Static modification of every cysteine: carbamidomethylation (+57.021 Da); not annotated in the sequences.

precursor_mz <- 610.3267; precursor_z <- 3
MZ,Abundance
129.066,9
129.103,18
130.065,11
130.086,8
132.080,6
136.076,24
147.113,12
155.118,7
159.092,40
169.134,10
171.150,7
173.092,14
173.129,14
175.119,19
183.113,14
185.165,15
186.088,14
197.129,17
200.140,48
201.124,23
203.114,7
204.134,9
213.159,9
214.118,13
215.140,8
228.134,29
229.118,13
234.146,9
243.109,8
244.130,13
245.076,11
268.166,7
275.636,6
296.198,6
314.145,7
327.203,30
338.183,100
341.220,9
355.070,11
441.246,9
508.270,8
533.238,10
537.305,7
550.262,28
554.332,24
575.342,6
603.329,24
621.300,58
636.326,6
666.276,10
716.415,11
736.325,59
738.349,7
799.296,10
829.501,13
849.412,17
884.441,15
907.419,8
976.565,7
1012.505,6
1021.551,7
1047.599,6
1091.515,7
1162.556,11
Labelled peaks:
175.119 y1 +R
338.183 y2 +Y
550.262 y4 +PD
275.636 y4^2+
621.300 y5 +A
736.325 y6 +D
849.412 y7 +I
1091.515 y10 +GGQ
1162.556 y11 +A
228.134 b2 +NL
327.203 b3 +V
441.246 b4 +N
554.332 b5 +L
533.238 y4-17
537.305 b5-17
200.140 a2
129.066 int. AG
185.165 int. LV-28
186.088 int. GQ
201.124 int. ID-28
213.159 int. LV
214.118 int. VN
229.118 int. ID
243.109 int. GGQ
314.145 int. AGGQ
341.220 int. NLI
136.076 immonium Y
Candidate: NLVNLIAGGQIDAPDYR (99%)
Modified residues: none | Formula: C80H129N23O26 | Mass error: +5.7 ppm | Cleavages seen: 12 of 16 | Measured neutral mass: 1827.958 Da | Order not shown by the fragments: N1-L2, G8-Q10, P14-D15

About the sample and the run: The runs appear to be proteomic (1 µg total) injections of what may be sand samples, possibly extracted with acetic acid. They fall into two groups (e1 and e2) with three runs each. The protease here was trypsin. Frag. method: HCD.